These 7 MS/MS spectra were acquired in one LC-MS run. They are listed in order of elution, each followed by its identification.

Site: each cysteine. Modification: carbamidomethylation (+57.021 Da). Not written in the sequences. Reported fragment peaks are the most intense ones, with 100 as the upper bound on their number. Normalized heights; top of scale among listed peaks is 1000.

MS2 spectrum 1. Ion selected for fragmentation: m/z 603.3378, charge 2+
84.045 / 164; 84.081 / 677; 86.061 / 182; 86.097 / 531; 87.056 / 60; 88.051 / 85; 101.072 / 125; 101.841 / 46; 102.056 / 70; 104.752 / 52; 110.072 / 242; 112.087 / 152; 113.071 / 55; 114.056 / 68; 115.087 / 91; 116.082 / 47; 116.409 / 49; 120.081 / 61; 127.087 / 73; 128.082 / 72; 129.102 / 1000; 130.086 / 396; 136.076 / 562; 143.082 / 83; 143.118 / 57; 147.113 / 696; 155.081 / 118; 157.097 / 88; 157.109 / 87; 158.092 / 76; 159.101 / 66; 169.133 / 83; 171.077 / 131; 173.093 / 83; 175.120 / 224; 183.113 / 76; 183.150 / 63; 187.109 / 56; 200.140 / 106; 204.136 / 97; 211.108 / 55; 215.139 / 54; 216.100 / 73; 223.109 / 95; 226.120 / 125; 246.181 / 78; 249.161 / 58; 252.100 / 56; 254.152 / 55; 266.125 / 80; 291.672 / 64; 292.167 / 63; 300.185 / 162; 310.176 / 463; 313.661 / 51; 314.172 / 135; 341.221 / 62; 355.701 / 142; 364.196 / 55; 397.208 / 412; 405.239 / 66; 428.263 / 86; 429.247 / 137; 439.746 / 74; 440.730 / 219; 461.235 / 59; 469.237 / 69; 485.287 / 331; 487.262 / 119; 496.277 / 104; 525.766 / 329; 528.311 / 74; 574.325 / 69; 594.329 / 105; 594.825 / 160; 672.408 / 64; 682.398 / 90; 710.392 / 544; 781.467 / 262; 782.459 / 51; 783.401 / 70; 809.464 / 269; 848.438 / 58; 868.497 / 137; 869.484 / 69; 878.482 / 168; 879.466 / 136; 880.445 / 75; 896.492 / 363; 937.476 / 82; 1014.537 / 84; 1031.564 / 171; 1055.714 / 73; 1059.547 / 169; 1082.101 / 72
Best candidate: RLASGPQVSYK, probability 0.99
Annotated peaks: 147.113 = y1, 310.176 = y2, 397.208 = y3, 496.277 = y4, 428.263 = b4, 485.287 = b5, 291.672 = b6(2+), 710.392 = b7, 355.701 = b7(2+), 809.464 = b8, 405.239 = b8(2+), 896.492 = b9, 1059.547 = b10, 129.102 = y1-H2O, 130.086 = y1-NH3, 292.167 = y2-H2O, 1031.564 = y10-H2O, 878.482 = b9-H2O, 879.466 = b9-NH3, 439.746 = b9-H2O(2+), 682.398 = a7, 781.467 = a8, 868.497 = a9, 594.329 = p-H2O(2+), 594.825 = p-NH3(2+), 127.087 = GP-CO internal, 155.081 = GP internal, 187.109 = VS internal, 216.100 = ASG internal, 226.120 = PQ internal, 84.045 = imm Q-NH3, 84.081 = imm K-NH3, 86.097 = imm L/I, 101.072 = imm Q, 112.087 = imm R-NH3, 136.076 = imm Y

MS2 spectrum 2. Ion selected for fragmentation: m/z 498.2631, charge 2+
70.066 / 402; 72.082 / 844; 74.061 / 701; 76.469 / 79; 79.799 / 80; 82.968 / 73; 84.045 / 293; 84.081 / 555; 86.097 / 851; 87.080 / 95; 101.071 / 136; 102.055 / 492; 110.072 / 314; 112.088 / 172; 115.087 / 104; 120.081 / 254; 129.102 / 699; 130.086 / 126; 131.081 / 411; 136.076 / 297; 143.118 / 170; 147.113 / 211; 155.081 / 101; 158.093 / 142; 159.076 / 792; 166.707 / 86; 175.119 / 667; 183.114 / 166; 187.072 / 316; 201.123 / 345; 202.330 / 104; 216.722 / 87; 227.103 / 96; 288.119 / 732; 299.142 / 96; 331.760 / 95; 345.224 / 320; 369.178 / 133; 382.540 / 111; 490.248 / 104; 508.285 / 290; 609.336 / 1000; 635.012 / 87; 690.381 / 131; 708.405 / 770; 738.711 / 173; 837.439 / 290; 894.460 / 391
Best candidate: TGEVTYAVR, probability 0.99
Annotated peaks: 175.119 = y1, 345.224 = y3, 508.285 = y4, 609.336 = y5, 708.405 = y6, 837.439 = y7, 894.460 = y8, 159.076 = b2, 288.119 = b3, 158.093 = y1-NH3, 690.381 = y6-H2O, 369.178 = b4-H2O, 74.061 = a1, 131.081 = a2, 183.114 = VT-H2O internal, 187.072 = GE internal, 201.123 = VT internal, 72.082 = imm V, 84.045 = imm E-H2O, 102.055 = imm E, 112.088 = imm R-NH3, 136.076 = imm Y

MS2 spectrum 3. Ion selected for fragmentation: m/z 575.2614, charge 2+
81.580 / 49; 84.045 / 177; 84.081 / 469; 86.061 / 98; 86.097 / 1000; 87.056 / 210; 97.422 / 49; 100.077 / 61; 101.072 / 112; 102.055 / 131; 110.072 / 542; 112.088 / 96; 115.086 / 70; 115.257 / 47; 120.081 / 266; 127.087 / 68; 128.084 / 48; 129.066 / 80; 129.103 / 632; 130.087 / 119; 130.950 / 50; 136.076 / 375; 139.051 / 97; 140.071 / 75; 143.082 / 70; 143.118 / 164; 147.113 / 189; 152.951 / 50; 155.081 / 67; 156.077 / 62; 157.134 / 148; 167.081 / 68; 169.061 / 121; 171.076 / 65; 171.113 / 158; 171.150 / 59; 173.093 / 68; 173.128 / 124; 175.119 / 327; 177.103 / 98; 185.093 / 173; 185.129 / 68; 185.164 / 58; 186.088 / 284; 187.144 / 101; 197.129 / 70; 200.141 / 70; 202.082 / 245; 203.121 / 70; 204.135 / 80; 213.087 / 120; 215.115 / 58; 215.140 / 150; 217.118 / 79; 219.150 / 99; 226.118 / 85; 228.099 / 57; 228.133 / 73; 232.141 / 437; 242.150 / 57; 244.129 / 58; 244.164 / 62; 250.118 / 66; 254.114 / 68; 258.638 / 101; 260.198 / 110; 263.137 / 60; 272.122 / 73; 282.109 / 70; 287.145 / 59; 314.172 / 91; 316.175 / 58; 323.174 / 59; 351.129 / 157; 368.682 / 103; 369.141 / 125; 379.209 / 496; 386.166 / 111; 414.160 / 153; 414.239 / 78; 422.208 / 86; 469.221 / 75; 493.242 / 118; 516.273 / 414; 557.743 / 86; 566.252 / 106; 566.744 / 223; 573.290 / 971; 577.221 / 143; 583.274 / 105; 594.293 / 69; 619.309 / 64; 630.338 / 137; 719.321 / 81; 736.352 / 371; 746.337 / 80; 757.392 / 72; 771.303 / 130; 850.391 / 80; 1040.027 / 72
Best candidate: (-17.03)-QTSNYGHFGR, probability 0.99
Annotated peaks: 175.119 = y1, 232.141 = y2, 379.209 = y3, 516.273 = y4, 573.290 = y5, 287.145 = y5(2+), 736.352 = y6, 368.682 = y6(2+), 850.391 = y7, 469.221 = y8(2+), 213.087 = b2, 414.160 = b4, 577.221 = b5, 771.303 = b7, 215.115 = y2-NH3, 719.321 = y6-NH3, 282.109 = b3-H2O, 84.045 = a1, 185.093 = a2, 272.122 = a3, 386.166 = a4, 566.252 = p-H2O(2+), 566.744 = p-NH3(2+), 202.082 = SN internal, 87.056 = imm N, 101.072 = imm Q, 110.072 = imm H, 112.088 = imm R-NH3, 120.081 = imm F, 136.076 = imm Y

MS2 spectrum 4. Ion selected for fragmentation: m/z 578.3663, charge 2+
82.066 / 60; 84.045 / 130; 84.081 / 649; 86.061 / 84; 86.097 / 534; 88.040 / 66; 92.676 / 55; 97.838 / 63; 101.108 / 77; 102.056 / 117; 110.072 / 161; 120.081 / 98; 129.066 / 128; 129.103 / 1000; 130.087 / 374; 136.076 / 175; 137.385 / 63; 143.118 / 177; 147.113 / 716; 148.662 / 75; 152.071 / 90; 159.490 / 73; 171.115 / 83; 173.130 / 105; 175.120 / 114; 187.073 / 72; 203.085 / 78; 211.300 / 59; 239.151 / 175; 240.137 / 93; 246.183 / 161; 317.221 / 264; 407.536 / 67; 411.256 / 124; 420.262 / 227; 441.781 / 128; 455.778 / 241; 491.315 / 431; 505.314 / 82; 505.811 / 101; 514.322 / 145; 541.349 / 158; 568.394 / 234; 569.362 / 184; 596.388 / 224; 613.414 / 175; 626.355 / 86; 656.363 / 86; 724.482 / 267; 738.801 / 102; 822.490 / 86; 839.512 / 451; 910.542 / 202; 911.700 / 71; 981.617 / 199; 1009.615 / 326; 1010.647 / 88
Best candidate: VRLNIKDAVK, probability 0.99
Annotated peaks: 147.113 = y1, 246.183 = y2, 317.221 = y3, 596.388 = b5, 724.482 = b6, 839.512 = b7, 420.262 = b7(2+), 910.542 = b8, 455.778 = b8(2+), 1009.615 = b9, 505.314 = b9(2+), 129.103 = y1-H2O, 130.087 = y1-NH3, 441.781 = y8-H2O(2+), 239.151 = b2-NH3, 822.490 = b7-NH3, 411.256 = b7-H2O(2+), 568.394 = a5, 981.617 = a9, 569.362 = p-H2O(2+), 143.118 = AV-CO internal, 171.115 = AV internal, 187.073 = DA internal, 84.081 = imm K-NH3, 86.097 = imm L/I, 88.040 = imm D, 101.108 = imm K, 505.811 = b9(2+) iso1

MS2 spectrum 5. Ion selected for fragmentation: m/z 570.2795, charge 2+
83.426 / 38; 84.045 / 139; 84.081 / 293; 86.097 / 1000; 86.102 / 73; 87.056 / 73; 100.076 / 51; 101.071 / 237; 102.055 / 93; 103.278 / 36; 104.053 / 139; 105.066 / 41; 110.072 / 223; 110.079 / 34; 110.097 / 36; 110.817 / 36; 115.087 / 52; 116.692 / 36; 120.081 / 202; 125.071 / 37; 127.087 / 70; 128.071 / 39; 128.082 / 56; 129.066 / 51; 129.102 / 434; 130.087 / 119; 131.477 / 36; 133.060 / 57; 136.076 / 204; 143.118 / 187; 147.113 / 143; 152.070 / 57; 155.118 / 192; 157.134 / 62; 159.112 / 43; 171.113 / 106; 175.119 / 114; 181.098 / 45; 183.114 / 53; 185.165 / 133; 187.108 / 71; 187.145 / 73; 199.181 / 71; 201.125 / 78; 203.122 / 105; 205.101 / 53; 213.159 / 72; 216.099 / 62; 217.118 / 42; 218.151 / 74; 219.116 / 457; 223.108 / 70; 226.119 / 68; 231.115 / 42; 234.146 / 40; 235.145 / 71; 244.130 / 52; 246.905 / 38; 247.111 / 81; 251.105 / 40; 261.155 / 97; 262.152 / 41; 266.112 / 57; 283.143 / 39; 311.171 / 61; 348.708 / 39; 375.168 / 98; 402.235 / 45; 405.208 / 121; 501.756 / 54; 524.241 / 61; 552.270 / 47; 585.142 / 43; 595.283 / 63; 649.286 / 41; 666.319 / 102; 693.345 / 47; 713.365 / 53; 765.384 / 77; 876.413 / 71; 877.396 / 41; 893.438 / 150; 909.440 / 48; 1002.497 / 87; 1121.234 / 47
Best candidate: M(+15.99)VQVNFGSNK, probability 0.99
Annotated peaks: 147.113 = y1, 261.155 = y2, 405.208 = y4, 552.270 = y5, 666.319 = y6, 765.384 = y7, 893.438 = y8, 247.111 = b2, 375.168 = b3, 129.102 = y1-H2O, 130.087 = y1-NH3, 244.130 = y2-NH3, 649.286 = y6-NH3, 876.413 = y8-NH3, 183.114 = b2-CH4SO, 311.171 = b3-CH4SO, 219.116 = a2, 84.045 = imm Q-NH3, 84.081 = imm K-NH3, 87.056 = imm N, 101.071 = imm Q, 104.053 = imm M, 120.081 = imm F

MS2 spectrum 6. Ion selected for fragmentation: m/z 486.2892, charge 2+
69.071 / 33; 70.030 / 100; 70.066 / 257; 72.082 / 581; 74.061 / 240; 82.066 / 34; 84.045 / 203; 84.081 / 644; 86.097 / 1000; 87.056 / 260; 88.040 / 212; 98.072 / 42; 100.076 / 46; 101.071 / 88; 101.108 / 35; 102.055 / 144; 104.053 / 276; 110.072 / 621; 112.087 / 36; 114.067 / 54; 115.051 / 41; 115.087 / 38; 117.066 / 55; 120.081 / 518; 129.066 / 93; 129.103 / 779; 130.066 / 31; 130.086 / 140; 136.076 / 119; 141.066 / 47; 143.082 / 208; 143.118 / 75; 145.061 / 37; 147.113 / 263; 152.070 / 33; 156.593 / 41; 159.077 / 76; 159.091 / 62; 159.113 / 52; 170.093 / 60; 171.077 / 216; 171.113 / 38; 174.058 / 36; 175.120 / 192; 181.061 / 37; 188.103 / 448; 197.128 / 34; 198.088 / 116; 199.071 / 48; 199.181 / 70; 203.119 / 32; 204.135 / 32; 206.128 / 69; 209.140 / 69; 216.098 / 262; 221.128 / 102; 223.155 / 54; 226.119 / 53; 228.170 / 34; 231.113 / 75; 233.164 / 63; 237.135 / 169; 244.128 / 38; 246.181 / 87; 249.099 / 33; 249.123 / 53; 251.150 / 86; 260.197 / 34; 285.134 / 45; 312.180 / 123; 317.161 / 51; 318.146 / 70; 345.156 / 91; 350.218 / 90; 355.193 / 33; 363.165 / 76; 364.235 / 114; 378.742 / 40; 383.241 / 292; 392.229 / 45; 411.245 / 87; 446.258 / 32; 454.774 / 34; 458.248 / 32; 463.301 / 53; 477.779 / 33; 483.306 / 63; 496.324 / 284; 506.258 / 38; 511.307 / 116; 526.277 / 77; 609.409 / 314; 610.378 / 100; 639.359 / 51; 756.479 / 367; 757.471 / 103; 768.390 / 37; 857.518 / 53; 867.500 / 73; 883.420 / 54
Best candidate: NTFILHVK, probability 0.99
Annotated peaks: 147.113 = y1, 246.181 = y2, 383.241 = y3, 496.324 = y4, 609.409 = y5, 756.479 = y6, 378.742 = y6(2+), 857.518 = y7, 216.098 = b2, 363.165 = b3, 129.103 = y1-H2O, 130.086 = y1-NH3, 228.170 = y2-H2O, 198.088 = b2-H2O, 199.071 = b2-NH3, 345.156 = b3-H2O, 87.056 = a1, 188.103 = a2, 477.779 = p-NH3(2+), 209.140 = HV-CO internal, 221.128 = TF-CO internal, 223.155 = LH-CO internal, 231.113 = TF-H2O internal, 237.135 = HV internal, 249.123 = TF internal, 251.150 = LH internal, 350.218 = LHV internal, 364.235 = ILH internal, 463.301 = ILHV internal, 511.307 = FILH internal, 72.082 = imm V, 74.061 = imm T, 84.081 = imm K-NH3, 86.097 = imm L/I, 101.108 = imm K, 110.072 = imm H, 120.081 = imm F

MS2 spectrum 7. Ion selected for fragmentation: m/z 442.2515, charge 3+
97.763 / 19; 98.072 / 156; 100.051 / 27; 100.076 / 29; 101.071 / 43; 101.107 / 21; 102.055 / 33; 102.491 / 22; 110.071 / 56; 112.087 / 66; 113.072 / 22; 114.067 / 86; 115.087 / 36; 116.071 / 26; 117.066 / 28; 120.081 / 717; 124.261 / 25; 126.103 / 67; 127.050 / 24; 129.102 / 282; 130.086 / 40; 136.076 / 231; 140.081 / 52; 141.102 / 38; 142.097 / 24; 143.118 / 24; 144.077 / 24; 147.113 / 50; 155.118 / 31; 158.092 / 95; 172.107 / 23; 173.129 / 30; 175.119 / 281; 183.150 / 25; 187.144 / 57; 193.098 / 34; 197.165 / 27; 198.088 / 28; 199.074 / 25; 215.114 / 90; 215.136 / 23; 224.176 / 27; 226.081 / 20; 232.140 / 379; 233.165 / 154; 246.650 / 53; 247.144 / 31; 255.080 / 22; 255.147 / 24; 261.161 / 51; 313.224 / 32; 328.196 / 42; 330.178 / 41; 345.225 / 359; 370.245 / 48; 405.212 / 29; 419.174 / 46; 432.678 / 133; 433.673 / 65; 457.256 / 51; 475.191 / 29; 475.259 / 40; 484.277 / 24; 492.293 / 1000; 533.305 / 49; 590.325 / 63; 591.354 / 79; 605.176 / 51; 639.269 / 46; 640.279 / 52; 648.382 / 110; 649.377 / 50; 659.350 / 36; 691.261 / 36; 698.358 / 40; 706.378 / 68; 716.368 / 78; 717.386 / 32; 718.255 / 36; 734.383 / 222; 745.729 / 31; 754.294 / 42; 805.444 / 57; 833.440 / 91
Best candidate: KLAGYGSGVFLGR, probability 0.99
Annotated peaks: 175.119 = y1, 232.140 = y2, 345.225 = y3, 492.293 = y4, 246.650 = y4(2+), 591.354 = y5, 648.382 = y6, 313.224 = b3, 370.245 = b4, 533.305 = b5, 590.325 = b6, 734.383 = b8, 833.440 = b9, 158.092 = y1-NH3, 215.114 = y2-NH3, 328.196 = y3-NH3, 475.259 = y4-NH3, 224.176 = b2-H2O, 659.350 = b7-H2O, 330.178 = b7-H2O(2+), 716.368 = b8-H2O, 101.107 = a1, 233.165 = FL-CO internal, 247.144 = VF internal, 261.161 = FL internal, 405.212 = LAGY internal, 112.087 = imm R-NH3, 120.081 = imm F, 136.076 = imm Y

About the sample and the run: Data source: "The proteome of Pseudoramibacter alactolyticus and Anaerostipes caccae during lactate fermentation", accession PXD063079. The study covers Anaerostipes caccae and Pseudoramibacter alactolyticus. Conditions of this sample: material: cells; time: mid-exponential phase. Protein cleavage by trypsin. Instrument: Q Exactive, HCD.